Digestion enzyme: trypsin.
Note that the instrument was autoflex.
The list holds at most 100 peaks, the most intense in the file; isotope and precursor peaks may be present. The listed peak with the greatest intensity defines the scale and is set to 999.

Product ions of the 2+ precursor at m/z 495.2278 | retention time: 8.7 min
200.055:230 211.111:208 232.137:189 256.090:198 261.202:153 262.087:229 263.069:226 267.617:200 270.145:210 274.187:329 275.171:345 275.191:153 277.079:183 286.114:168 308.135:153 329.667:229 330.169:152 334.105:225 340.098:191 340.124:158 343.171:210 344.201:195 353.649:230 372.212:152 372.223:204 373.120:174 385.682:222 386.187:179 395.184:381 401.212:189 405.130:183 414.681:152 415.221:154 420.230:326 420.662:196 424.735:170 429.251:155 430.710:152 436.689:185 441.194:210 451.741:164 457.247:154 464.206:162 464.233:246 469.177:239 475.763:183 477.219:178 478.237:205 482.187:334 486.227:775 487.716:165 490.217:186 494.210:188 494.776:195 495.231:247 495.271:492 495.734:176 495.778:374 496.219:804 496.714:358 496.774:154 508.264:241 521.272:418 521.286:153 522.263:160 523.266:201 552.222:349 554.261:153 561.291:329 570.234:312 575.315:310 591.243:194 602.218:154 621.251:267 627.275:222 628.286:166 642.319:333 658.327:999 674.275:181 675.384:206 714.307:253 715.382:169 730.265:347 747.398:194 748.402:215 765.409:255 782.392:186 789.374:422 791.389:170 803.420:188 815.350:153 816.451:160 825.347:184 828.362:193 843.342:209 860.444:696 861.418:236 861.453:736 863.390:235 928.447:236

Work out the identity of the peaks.
y(5) 658.327
precursor-H2O++ 486.227
y(6) 789.374
y(4) 521.272
y(6)++ 395.184
b(5)-H2O 552.222
b(6) 730.265
y(3) 420.230
b(5) 570.234
precursor++ 495.231
b(4) 469.177
y(5)++ 329.667
b(7) 843.342
b(7)-H2O 825.347
precursor++ 13C 495.734
a(7) 815.350
y(5)++ 13C 330.169
y(7)++ 430.710

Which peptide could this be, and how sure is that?
EAMHTC[Carbamidomethyl]LK
Confidence: 0.99

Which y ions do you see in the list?
y3, y4, y5, y6 and y7.

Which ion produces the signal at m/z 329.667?
The signal at m/z 329.667 is annotated y(5)++: the last 5 residues (HTCLK), charge 2+.

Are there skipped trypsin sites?
It has none.